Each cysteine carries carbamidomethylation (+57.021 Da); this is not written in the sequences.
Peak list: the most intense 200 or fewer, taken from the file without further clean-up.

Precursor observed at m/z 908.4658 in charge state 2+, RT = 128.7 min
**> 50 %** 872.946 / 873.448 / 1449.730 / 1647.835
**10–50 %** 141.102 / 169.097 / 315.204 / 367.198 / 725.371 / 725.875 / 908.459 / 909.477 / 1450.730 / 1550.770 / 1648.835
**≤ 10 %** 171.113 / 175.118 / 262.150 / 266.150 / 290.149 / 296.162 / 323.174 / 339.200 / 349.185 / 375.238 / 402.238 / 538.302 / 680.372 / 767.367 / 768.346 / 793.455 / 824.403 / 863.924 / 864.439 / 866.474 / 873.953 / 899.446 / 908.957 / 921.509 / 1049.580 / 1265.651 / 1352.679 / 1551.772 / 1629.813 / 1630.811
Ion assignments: {"141.102": "a2", "169.097": "b2", "175.118": "y1", "262.150": "y2", "296.162": "int TPP", "375.238": "y3", "538.302": "y4", "680.372": "y6", "767.367": "b8", "793.455": "y7", "864.439": "y16-17^2+", "872.946": "y16^2+", "873.448": "y16^2+ iso1", "873.953": "y16^2+ iso2", "899.446": "prec-18^2+", "908.459": "prec^2+", "908.957": "prec^2+ iso1", "921.509": "y8", "1049.580": "y9", "1265.651": "y11", "1629.813": "y15-18", "1630.811": "y15-17", "1647.835": "y15", "1648.835": "y15 iso1"}
First choice: APSTPPSEQQIAAYLSR (likely, 65%); or ASPTPPSEQQIAAYLSR (long shot, 10%)
Observed mass: 1814.917 Da

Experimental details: Enzymatic digestion was performed using trypsin. These spectra were measured on Q Exactive.